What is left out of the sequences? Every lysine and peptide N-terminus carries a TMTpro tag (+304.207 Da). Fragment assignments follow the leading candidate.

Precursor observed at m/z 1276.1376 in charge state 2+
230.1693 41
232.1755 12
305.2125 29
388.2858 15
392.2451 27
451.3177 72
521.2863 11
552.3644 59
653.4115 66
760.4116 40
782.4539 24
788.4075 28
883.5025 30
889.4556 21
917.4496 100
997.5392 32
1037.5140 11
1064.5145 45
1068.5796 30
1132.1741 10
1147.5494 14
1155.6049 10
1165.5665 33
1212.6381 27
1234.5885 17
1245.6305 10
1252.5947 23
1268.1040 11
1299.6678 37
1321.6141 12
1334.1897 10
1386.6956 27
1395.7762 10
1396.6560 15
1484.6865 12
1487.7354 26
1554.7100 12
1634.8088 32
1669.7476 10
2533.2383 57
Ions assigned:
mz,ion
917.4496,b6
451.3177,y1
653.4115,y3
552.3644,y2
1064.5145,b7
760.4116,a5
1299.6678,y10
1165.5665,b8
1634.8088,y13
997.5392,y6
883.5025,y5
1068.5796,y7
305.2125,intact tag
788.4075,b5
1386.6956,y11
1212.6381,y9
392.2451,b1
1487.7354,y12
782.4539,y4
1252.5947,b9
889.4556,a6
1234.5885,b9-H2O
1396.6560,b11
1147.5494,b8-H2O
1554.7100,b13
1321.6141,b10-H2O
521.2863,b2
1155.6049,y8
Leading candidate: SEN[Ammonia-loss]GLEFTSSGSANTETTK
Confidence: 0.70
Alternative assignments: none of these, probability 0.30

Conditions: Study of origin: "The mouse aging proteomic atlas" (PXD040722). Organism(s): Mus musculus. Sample conditions: strain: C57BL/6J; genotype: wild type; mixed in run: ages 6, 15, 24 and 30 months. The proteins had been digested by trypsin. The instrument used was Orbitrap Fusion Lumos.